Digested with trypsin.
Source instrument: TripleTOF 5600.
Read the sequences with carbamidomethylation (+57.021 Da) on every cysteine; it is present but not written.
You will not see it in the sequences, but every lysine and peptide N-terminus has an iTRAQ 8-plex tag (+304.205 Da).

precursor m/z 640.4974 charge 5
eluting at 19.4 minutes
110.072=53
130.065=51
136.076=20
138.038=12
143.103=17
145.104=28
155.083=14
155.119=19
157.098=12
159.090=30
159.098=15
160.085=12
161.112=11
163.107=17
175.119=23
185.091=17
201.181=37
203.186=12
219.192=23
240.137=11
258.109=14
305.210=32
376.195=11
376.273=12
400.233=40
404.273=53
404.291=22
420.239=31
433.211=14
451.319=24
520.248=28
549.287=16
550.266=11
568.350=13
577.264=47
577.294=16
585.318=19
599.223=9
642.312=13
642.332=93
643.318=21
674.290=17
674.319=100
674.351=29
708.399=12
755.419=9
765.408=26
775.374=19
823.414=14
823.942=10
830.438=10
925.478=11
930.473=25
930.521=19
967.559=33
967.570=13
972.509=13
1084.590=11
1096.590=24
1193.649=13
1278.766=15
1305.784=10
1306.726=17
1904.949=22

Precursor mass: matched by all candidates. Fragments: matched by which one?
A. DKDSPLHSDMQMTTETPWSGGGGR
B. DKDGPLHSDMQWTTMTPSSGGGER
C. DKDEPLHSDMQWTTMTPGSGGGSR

DKDEPLHSDMQWTTMTPGSGGGSR, option C.

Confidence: almost certain
Peak annotations:
175.119	y1
160.085	y3^2
376.195	y4
433.211	y5
520.248	y6
577.264	y7
674.319	y8
775.374	y9
420.239	b1
967.570	b3
1096.590	b4
1193.649	b5
1306.726	b6
823.414	b9^2
549.287	b9^3
1904.949	b11
110.072	Imm-H
159.090	Imm-W
305.210	intact tag